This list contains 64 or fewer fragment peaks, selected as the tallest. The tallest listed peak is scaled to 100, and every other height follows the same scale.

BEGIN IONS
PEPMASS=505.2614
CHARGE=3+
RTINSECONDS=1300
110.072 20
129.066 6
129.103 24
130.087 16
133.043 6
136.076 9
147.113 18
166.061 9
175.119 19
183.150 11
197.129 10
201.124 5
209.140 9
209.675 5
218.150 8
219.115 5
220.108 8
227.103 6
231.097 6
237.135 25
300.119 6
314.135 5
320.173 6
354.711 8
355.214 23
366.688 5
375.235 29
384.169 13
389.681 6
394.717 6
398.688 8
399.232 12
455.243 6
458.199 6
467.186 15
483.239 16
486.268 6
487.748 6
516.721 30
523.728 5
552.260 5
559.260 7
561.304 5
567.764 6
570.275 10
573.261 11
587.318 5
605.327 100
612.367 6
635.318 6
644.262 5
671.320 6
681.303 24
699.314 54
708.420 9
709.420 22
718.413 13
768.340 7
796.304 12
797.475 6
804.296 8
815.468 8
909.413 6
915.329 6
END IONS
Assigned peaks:
y5: 605.33
b6: 699.31
y3: 375.24
int. VH: 237.14
b6-18: 681.30
immonium H: 110.07
y1: 175.12
b4: 483.24
b3: 384.17
y6: 718.41
y7-18^2: 399.23
b5: 570.28
int. VH-28: 209.14
b7^2: 398.69
y7: 815.47
int. EP: 227.10
a4: 455.24
b7-18^2: 389.68
y4-18: 486.27
b3-64: 320.17
a6: 671.32
b6-64: 635.32
int. TE: 231.10
b5-18: 552.26
a2: 219.12
int. TV: 201.12
int. SEP: 314.14
y5-18: 587.32
Possible identities:
1) M[Oxidation]VHVSEPLTETVR | very high
Formula: C64H108N18O22S | Calculated monoisotopic mass: 1512.7606 Da | Error: +1.1 ppm | Bonds covered: 8 of 12 | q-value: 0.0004 | Precursor neutral mass: 1512.762 Da

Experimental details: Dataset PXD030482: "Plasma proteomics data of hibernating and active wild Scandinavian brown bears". Origin (species): Ursus arctos arctos. EDTA plasma denatured with deoxycholate, reduced, alkylated, 50K MWCO filtration, permeate trypsin digested, StageTip desalted; nanoLC (C18, 60 min gradient) Q Exactive HF, data-dependent top-20 HCD, positive mode. The sample: material: blood plasma (EDTA); extract: 50K MWCO filter permeate. Digestion was done with trypsin. Acquired on Q Exactive HF with HCD.